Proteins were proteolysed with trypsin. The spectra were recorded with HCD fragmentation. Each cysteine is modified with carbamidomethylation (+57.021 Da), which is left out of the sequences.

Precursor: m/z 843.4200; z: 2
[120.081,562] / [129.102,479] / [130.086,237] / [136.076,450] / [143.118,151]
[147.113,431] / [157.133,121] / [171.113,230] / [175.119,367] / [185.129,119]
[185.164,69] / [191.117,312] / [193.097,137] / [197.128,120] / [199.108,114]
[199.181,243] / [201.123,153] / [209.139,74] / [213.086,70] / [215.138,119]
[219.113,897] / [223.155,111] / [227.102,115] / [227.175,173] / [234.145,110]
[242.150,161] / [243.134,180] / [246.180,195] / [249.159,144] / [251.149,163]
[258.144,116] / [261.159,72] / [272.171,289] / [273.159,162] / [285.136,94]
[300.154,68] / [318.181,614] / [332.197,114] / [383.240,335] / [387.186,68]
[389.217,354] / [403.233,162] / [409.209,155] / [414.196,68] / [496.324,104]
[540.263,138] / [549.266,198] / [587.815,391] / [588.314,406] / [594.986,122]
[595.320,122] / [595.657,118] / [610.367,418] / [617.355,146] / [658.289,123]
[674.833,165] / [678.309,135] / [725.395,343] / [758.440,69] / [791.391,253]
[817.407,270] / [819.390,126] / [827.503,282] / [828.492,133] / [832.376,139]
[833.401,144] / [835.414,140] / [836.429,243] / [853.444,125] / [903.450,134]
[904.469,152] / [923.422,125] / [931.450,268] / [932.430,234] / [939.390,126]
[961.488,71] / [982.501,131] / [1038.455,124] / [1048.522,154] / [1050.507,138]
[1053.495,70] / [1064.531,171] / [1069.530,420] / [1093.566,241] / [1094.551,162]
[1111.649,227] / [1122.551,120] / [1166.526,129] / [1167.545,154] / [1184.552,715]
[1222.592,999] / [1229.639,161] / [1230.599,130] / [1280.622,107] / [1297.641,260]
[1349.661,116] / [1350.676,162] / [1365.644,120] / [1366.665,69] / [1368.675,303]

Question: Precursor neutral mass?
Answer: It comes to 1684.825 Da, via (m/z − 1.00728) × 2.

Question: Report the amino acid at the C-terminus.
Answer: Lysine, K.

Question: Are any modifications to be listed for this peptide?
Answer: Yes, this peptide has deamidation on N10.

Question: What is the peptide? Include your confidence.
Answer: {"FAVALDSEQN(deam)NIHVK": "fairly confident, 85%"}

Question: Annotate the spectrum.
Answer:
219.113,b(2)
1184.552,y(10)
318.181,b(3)
120.081,immonium F
129.102,y(1)-H2O
147.113,y(1)
1069.530,y(9)
610.367,y(5)
389.217,b(4)
725.395,y(6)
383.240,y(3)
191.117,a(2)
1368.675,y(12)
1297.641,y(11)
836.429,y(7)-NH3
130.086,y(1)-NH3
246.180,y(2)
242.150,int(AVA)
833.401,b(8)
982.501,y(8)
853.444,y(7)
1280.622,y(11)-NH3
496.324,y(4)
300.154,int(ALD)
387.186,int(ALDS)

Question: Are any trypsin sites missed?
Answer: Zero missed sites.

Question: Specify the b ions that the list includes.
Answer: b2, b3, b4 and b8.

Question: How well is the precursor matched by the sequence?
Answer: The mass error is -9.8 ppm, as the calculated m/z is 843.4283.